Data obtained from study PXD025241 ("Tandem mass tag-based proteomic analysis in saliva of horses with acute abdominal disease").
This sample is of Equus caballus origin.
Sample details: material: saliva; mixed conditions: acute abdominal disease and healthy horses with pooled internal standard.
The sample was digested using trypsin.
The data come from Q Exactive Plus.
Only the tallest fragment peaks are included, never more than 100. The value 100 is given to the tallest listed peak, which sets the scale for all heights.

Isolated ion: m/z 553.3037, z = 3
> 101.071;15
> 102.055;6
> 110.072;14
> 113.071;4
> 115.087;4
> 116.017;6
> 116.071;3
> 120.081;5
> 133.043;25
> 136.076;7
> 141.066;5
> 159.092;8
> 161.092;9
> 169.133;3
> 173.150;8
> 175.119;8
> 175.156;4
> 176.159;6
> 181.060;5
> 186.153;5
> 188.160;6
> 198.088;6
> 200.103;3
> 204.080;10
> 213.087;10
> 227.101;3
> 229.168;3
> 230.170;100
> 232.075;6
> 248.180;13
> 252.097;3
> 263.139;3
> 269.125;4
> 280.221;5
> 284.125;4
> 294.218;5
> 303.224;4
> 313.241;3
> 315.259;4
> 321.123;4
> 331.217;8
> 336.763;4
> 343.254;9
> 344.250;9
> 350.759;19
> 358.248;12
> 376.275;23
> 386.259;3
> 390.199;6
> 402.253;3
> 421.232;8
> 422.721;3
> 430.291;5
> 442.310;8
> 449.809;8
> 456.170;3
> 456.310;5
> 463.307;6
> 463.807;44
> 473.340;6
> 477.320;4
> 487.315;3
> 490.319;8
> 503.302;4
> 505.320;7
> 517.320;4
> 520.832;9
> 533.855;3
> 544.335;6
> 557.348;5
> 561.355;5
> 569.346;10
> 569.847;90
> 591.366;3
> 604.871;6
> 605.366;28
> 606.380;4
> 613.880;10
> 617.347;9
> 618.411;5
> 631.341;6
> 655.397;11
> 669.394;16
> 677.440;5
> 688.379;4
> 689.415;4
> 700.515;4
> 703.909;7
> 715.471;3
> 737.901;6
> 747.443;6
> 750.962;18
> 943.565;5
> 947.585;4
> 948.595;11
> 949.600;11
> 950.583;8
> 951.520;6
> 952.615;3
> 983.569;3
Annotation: 161.09 = y2 +AA; 321.12 = y3 +C[Carbamidomethyl]; 343.25 = b1 +[TMT6plex]-L; 700.52 = b2 +K[TMT6plex]; 350.76 = b2++; 463.81 = b4++ +PE; 569.85 = b6++ +PD; 605.37 = b7++ +A; 669.39 = b8++ +Q; 315.26 = a1; 284.13 = PDA internal; 101.07 = Q immonium; 102.06 = E immonium; 133.04 = C(cam) immonium; 230.17 = cleaved tag
Proposed peptide: [TMT6plex]-LK[TMT6plex]PEPDAQC[Carbamidomethyl]AA - 99%
Monoisotopic mass: 1656.8911 Da
Cleavages seen: 7 of 10
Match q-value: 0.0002
Neutral mass: 1656.889 Da
Cleavage: one end was not made by the enzyme
Order not fixed by the main ion series: P3-E4, P5-D6